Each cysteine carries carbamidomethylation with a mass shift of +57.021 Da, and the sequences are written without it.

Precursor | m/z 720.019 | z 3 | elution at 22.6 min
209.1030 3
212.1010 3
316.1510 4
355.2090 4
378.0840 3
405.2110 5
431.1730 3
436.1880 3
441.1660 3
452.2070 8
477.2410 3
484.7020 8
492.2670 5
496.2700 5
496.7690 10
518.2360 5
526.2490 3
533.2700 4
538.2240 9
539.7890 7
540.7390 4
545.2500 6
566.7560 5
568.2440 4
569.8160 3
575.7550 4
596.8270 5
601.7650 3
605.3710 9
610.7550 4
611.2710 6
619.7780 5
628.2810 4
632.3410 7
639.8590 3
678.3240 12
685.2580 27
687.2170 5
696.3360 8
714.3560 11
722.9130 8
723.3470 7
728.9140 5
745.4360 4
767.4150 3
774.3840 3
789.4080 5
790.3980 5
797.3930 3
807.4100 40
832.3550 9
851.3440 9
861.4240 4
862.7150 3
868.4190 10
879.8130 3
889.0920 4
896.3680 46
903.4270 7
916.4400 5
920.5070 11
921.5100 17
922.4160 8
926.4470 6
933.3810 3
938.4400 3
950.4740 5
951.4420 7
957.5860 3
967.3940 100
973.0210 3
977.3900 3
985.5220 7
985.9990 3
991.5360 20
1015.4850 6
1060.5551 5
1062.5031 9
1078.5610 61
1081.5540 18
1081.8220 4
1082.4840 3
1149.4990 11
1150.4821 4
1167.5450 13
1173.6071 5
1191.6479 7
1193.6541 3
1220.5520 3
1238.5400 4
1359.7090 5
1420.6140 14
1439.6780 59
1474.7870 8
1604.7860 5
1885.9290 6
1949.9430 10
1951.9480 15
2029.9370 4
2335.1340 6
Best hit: AHVDDM(+15.99)PNALSALSDLHAHK 0.99
Formula: C91H144N28O31S | Intensity explained: 50% | Backbone bonds with an ion: 13 of 19 | Organism: Homo sapiens | Residues whose order the peaks leave open: V3-D4, P7-N8, S14-L16, A18-K20
Fragment assignments:
y3	355.2090
y4	492.2670
y7	807.4100
y8	920.5070
y9	991.5360
y9 2+	496.2700
y10	1078.5610
y10 2+	539.7890
y11	1191.6479
y16 2+	868.4190
y18	1949.9430
y19 3+	696.3360
b2	209.1030
b4 2+	212.1010
b5	538.2240
b6	685.2580
b8	896.3680
b9	967.3940
b10 2+	540.7390
b12	1238.5400
b12 2+	619.7780
y7-H2O	789.4080
y10-H2O	1060.5551
y13-NH3	1359.7090
y18-CH4SO	1885.9290
b8-CH4SO	832.3550
b11-H2O	1149.4990
b11-NH3	1150.4821
b11-NH3 2+	575.7550
b12-H2O	1220.5520
b12-NH3 2+	611.2710
int(LSD)	316.1510

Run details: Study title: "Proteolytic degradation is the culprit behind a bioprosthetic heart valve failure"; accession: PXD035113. The biological material was derived from Homo sapiens. Proteolysis was carried out with trypsin. The spectra were recorded on maXis.